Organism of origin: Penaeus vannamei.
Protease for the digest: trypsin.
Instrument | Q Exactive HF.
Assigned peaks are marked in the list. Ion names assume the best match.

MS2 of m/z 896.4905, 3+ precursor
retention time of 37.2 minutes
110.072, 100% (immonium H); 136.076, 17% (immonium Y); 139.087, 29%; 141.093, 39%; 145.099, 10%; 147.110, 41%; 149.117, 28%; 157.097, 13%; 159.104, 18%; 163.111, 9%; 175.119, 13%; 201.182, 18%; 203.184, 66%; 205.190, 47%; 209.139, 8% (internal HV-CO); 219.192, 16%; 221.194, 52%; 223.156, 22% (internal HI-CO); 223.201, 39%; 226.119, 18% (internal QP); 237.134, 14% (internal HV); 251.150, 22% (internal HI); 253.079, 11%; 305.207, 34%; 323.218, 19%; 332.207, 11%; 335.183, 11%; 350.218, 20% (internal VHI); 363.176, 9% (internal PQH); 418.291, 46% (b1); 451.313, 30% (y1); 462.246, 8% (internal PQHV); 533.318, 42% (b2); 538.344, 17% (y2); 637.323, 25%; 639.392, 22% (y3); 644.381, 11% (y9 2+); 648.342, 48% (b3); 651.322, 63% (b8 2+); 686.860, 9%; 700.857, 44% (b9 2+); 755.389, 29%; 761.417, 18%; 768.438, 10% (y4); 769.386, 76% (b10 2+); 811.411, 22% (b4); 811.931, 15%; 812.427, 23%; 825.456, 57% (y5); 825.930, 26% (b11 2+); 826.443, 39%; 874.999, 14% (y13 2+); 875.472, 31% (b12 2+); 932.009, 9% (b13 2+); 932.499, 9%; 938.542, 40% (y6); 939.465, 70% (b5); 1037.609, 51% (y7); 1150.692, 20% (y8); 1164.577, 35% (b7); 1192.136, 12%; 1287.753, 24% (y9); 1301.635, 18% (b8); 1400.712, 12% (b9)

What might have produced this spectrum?
[iTRAQ8plex]-IDDYQPQHVHIVIGETSK[iTRAQ8plex]
Reliability: very high

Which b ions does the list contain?
b1, b2, b3, b4, b5, b7, b8, b9, b10, b11, b12 and b13.

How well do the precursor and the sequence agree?
We calculate m/z 896.4919, so the error is -1.6 ppm.

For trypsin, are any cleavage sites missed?
There are none.

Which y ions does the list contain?
y1, y2, y3, y4, y5, y6, y7, y8, y9 and y13.